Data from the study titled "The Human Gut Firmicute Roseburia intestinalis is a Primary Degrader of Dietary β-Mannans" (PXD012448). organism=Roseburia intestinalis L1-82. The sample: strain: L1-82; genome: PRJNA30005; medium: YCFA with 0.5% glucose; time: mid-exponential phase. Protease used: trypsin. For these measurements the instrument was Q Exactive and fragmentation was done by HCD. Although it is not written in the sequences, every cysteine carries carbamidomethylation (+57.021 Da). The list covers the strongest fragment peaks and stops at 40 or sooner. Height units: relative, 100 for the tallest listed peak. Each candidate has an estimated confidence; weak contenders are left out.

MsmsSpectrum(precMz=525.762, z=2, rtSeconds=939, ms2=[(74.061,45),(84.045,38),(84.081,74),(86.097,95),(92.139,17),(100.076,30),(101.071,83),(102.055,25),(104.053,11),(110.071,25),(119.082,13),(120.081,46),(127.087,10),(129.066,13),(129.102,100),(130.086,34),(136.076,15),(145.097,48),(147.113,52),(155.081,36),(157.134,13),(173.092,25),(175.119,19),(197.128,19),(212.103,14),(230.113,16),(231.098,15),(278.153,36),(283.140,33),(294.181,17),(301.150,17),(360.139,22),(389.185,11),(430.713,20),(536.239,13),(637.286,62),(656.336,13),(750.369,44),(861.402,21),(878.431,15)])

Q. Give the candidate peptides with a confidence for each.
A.
#1 ATQITEEMK: almost certain

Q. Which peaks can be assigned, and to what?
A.
y1-H2O 129.102
imm L/I 86.097
imm Q 101.071
imm K-NH3 84.081
y5 637.286
y1 147.113
a2 145.097
imm T 74.061
y6 750.369
imm E-H2O 84.045
y2 278.153
b2-H2O 155.081
y1-NH3 130.086
b3-H2O 283.140
b2 173.092
imm E 102.055
int(TEE) 360.139
y7-NH3 861.402
y7-H2O++ 430.713
b3 301.150
int(TQ) 230.113
y7 878.431
int(TE) 231.098
int(TQ-H2O) 212.103
y4 536.239
imm M 104.053
y3-H2O 389.185

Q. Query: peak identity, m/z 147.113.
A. Ion: y1. m/z: 147.113. Corresponds to the last residue (K), charge 1+.

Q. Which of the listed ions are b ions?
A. b2 and b3.

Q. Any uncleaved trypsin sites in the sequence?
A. Missed sites: 0.

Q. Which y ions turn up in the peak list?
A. y1, y2, y4, y5, y6 and y7.